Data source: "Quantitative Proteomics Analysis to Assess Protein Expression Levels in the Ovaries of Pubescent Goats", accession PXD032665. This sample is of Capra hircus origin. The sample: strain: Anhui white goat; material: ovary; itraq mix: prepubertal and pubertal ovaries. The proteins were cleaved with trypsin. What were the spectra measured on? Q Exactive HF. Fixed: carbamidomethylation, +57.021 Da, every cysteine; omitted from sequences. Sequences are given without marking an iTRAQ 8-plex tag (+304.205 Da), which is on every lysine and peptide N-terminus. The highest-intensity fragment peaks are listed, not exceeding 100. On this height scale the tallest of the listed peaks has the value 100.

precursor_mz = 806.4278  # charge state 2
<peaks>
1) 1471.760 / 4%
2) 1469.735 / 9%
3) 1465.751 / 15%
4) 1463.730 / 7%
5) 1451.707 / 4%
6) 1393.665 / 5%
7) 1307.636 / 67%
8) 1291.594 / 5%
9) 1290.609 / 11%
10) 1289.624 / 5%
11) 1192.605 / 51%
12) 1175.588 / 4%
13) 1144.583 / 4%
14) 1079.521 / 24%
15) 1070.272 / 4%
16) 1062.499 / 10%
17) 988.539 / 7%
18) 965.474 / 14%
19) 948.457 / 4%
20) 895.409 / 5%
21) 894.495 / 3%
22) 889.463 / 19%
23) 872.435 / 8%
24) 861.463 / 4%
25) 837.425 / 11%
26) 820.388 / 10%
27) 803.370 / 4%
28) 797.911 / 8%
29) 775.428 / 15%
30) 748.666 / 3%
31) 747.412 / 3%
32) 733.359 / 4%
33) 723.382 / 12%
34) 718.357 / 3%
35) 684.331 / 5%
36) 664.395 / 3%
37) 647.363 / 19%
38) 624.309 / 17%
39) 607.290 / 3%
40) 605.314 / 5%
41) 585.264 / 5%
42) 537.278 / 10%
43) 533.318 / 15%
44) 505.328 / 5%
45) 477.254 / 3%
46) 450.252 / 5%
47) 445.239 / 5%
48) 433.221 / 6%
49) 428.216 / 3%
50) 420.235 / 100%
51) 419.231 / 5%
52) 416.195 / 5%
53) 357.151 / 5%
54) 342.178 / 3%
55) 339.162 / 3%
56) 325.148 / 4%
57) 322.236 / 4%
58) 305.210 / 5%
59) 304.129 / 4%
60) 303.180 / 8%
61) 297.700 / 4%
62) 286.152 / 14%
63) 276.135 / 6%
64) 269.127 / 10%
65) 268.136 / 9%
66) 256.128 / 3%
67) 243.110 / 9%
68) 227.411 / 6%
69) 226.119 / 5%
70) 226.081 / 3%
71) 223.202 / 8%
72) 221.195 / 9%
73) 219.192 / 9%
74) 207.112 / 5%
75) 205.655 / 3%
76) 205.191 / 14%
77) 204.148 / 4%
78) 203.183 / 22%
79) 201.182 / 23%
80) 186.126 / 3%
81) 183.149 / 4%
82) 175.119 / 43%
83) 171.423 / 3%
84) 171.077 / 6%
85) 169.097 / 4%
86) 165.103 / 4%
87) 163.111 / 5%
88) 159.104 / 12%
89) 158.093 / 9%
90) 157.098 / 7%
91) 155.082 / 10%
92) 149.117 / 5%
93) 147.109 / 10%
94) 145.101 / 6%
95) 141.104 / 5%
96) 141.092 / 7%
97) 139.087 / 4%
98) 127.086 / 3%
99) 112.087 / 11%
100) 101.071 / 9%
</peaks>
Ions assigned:
- y1+ +R, 175.119
- y2+ +Q, 303.180
- y3+ +F, 450.252
- y4+ +S, 537.278
- y5+ +S, 624.309
- y6+ +V, 723.382
- y7+ +N, 837.425
- y8+ +Q, 965.474
- y9+ +N, 1079.521
- y10+ +L, 1192.605
- b1+ +D, 420.235
- b2+ +L, 533.318
- b3+ +N, 647.363
- b4+ +Q, 775.428
- b5+ +N, 889.463
- b6+ +V, 988.539
- y1-NH3+, 158.093
- y2-NH3+, 286.152
- y3-NH3+, 433.221
- y5-NH3+, 607.290
- y7-NH3+, 820.388
- y8-NH3+, 948.457
- y9-NH3+, 1062.499
- y10-NH3+, 1175.588
- b5-NH3+, 872.435
- b8-H2O+, 1144.583
- a2+, 505.328
- prec-NH3++, 797.911
- internal NQ, 243.110
- internal FQ, 276.135
- internal QNV, 342.178
- internal NQN, 357.151
- imm. Q, 101.071
- imm. R-NH3, 112.087
- cleaved tag, 305.210
Suggested sequence: DLNQNVSSFQR (prob. 90%)
Modifications: only the fixed ones | Calculated monoisotopic mass: 1610.8319 Da | Intensity explained: 53% | Cleavages seen: 10 of 10 | Observed mass: 1610.841 Da